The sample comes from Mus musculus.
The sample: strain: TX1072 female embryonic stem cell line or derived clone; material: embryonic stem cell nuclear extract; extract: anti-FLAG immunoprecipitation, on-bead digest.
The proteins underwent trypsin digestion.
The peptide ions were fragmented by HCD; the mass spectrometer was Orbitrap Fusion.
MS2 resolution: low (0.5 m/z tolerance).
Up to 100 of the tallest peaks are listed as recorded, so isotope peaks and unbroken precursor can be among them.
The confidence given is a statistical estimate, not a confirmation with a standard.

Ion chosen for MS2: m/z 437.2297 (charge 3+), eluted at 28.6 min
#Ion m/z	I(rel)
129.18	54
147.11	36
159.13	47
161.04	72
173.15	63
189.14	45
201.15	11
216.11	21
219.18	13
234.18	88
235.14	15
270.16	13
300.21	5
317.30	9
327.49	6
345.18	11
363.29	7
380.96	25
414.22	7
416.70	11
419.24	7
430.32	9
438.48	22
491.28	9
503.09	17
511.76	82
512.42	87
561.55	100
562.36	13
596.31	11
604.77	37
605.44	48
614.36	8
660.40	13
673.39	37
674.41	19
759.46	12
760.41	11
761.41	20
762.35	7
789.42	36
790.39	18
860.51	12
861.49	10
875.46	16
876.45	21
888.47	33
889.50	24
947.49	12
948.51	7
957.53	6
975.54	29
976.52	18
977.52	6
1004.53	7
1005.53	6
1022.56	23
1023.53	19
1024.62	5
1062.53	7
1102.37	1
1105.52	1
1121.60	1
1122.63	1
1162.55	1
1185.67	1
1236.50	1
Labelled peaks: y1 +K = 147.11, y2 +S = 234.18, y3 +E = 363.29, y5 +GA = 491.28, y7++ +RL = 380.96, y8 +D = 875.46, y9 +F = 1022.56, y9++ = 511.76, y10 +V = 1121.60, y10++ = 561.55, y11++ +S = 604.77, b2 +TS = 189.14, b8 = 876.45, b9 +A = 947.49, y1-H2O = 129.18, y2-H2O = 216.11, y9-H2O = 1004.53, b3-H2O = 270.16, a2 = 161.04, b9 iso1 = 948.51, y9 iso1 = 1023.53
Call: TSVFDRLGAESK (prob. 99%)
PTMs: none | Formula: C56H92N16O20 | Bonds covered: 10 of 11 | Measured neutral mass: 1308.667 Da | Stretches of unproven order: R6-L7